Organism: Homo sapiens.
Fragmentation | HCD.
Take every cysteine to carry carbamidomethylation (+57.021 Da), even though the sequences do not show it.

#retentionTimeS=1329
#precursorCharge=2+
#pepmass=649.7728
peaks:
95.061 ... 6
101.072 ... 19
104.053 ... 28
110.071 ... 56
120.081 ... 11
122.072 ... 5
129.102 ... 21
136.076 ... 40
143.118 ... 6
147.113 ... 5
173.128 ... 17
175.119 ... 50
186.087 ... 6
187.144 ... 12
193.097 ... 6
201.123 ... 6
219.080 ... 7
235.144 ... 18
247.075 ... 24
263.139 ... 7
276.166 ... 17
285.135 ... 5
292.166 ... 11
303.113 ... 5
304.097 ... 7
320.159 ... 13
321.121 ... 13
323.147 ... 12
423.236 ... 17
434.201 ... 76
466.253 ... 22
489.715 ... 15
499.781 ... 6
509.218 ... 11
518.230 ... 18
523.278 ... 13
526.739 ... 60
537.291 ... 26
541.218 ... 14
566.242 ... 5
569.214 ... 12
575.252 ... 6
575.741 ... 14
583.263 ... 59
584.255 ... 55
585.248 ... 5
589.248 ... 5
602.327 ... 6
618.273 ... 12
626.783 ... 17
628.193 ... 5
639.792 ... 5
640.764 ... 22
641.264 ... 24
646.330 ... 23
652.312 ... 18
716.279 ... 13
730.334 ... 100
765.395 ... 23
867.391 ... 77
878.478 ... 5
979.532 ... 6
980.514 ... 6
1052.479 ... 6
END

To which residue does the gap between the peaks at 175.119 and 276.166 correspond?
That is a gap of 101.047, so it matches threonine (T) (residue mass 101.048).

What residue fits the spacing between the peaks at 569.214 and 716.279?
The two peaks differ by 147.065; this matches phenylalanine (F), residue mass 147.068.

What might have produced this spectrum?
MDGQHFCFTR 99%

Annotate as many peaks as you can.
imm Q at 101.07, imm M at 104.05, imm H at 110.07, imm F at 120.08, y1 at 175.12, int. GQ at 186.09, a2 at 219.08, b2 at 247.08, y2 at 276.17, int. HF at 285.14, b3 at 304.10, int. GQH at 323.15, y3 at 423.24, y6++ at 434.20, y7-NH3++ at 489.72, y8-NH3++ at 518.23, y8++ at 526.74, a5 at 541.22, y4-NH3 at 566.24, b5 at 569.21, y9-H2O++ at 575.25, y9-NH3++ at 575.74, y4 at 583.26, y9++ at 584.26, p-H2O++ at 640.76, p-NH3++ at 641.26, b6 at 716.28, y5 at 730.33, y6 at 867.39, y8 at 1052.48

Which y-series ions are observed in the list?
y1, y2, y3, y4, y5, y6, y8 and y9.

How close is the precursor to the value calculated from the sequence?
Calculated m/z 649.7739 implies an error of -1.7 ppm.